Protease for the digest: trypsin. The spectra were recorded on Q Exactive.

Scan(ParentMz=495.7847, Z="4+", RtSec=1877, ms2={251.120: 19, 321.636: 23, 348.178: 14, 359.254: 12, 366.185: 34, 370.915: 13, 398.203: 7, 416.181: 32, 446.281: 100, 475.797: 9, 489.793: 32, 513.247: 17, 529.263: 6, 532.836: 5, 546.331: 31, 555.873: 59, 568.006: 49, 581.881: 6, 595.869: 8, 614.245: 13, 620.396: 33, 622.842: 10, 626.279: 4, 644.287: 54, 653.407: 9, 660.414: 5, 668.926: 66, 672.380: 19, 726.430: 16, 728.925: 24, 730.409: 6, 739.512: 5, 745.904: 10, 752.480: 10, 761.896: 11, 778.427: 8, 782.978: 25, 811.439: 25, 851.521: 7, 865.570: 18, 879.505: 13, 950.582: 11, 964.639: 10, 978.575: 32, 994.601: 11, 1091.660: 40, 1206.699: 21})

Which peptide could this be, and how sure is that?
MFHLDPESKRPALVLVK - 0.99

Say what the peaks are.
739.512 (y7), 555.873 (y10^2+), 370.915 (y10^3+), 620.396 (y11^2+), 668.926 (y12^2+), 446.281 (y12^3+), 726.430 (y13^2+), 782.978 (y14^2+), 851.521 (y15^2+), 568.006 (y15^3+), 416.181 (b3), 529.263 (b4), 644.287 (b5), 761.896 (b13^2+), 811.439 (b14^2+), 660.414 (y12-NH3^2+), 626.279 (b5-H2O), 251.120 (a2), 513.247 (int(FHLD))

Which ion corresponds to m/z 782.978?
The peak at m/z 782.978 is assigned to y14^2+, which represents the last 14 residues (LDPESKRPALVLVK), charge 2+.

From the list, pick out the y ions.
y7, y10, y11, y12, y13, y14 and y15.

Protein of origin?
Protein disulfide isomerase-like 1-4 (PDIL1-4, Q9FF55), residues 269 to 285 (other genes whose proteins hold it: 1).